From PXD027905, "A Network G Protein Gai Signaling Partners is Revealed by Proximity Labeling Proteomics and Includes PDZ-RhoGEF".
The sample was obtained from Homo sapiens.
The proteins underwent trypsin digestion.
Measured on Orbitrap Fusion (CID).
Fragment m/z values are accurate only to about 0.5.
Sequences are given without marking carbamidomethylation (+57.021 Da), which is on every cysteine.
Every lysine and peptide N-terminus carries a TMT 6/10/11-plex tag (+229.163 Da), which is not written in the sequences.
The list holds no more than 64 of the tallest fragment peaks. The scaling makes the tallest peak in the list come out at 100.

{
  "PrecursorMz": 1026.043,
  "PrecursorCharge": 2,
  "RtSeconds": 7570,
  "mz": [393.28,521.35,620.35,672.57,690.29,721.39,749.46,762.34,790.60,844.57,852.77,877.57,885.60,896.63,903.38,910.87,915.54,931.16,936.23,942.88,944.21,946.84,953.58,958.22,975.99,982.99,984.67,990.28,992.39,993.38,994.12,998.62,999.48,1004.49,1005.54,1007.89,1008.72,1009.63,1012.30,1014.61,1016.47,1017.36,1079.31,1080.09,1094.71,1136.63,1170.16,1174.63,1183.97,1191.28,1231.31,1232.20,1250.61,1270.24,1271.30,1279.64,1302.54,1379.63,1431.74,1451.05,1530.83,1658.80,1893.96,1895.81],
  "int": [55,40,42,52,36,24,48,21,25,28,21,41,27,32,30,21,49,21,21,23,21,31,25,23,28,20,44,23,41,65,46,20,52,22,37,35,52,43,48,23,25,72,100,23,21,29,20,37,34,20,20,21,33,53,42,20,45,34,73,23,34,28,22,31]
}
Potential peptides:
- YQVEQCVNEASIIIR, 99%
PTMs: only the fixed ones
Chemical formula: C86[13C]4H148N23[15N]O28S
Bonds covered: 9 of 14
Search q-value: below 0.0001
Species: Homo sapiens
Measured neutral mass: 2050.071 Da
Order not shown by the fragments: A10-R15
Labelled peaks: y12 (1431.74), precursor-18^2 (1017.36), b1 (393.28), y6 (672.57), y8 (915.54), b4 (749.46), y11 (1302.54), b3 (620.35), b5 (877.57), b2 (521.35), y10 (1174.63), b9 (1379.63), y13 (1530.83), b8 (1250.61), b7 (1136.63), y14 (1658.80), a4 (721.39), y9 (1014.61)